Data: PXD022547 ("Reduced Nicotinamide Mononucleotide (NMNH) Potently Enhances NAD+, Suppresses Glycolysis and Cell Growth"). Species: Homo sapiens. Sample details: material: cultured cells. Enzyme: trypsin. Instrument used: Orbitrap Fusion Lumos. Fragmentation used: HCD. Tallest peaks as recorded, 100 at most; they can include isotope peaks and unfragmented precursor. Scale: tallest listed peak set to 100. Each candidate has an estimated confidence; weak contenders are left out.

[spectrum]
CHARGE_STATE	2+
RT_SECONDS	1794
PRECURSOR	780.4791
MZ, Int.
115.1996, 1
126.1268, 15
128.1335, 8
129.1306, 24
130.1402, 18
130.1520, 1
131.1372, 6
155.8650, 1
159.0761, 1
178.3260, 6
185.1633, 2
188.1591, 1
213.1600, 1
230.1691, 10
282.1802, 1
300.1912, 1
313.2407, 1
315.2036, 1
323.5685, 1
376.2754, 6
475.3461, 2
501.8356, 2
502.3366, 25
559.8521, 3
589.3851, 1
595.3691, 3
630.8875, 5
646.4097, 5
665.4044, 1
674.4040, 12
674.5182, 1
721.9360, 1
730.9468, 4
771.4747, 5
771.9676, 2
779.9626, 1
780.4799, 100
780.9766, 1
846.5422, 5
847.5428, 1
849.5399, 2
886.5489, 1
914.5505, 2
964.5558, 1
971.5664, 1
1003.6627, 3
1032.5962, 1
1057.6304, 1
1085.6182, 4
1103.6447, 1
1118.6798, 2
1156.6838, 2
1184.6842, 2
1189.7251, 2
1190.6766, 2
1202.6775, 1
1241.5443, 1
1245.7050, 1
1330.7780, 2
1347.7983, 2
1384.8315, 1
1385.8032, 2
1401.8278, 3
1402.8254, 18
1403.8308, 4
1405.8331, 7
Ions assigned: 376.2754 = y1; 475.3461 = y2; 589.3851 = y3; 646.4097 = y4; 1003.6627 = y5; 502.3366 = y5 2+; 1118.6798 = y6; 559.8521 = y6 2+; 1189.7251 = y7; 595.3691 = y7 2+; 630.8875 = y8 2+; 1347.7983 = y9; 674.4040 = y9 2+; 730.9468 = y10 2+; 213.1600 = b2; 300.1912 = b3; 914.5505 = b7; 971.5664 = b8; 1085.6182 = b9; 1184.6842 = b10; 1330.7780 = y9-NH3; 665.4044 = y9-H2O 2+; 721.9360 = y10-H2O 2+; 282.1802 = b3-H2O; 185.1633 = a2; 1156.6838 = a10; 771.4747 = p-H2O 2+; 780.4799 = p 2+; 159.0761 = int(SA); 230.1691 = intact tag; 126.1268 = tag reporter; 128.1335 = tag reporter; 129.1306 = tag reporter; 130.1402 = tag reporter; 131.1372 = tag reporter; 780.9766 = p 2+ M+1
Possible sequences:
#1 VLSAADK[TMT6plex]GNVK[TMT6plex] 99%
Modified residues: a TMT 6/10/11-plex tag on K7 and a TMT 6/10/11-plex tag on K11
Calculated monoisotopic mass: 1558.9448 Da
Matched intensity: 80%
Cleavages seen: 10 of 10
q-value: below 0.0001
Source protein: Hemoglobin subunit alpha (HBA, P01966)
Species: Bos taurus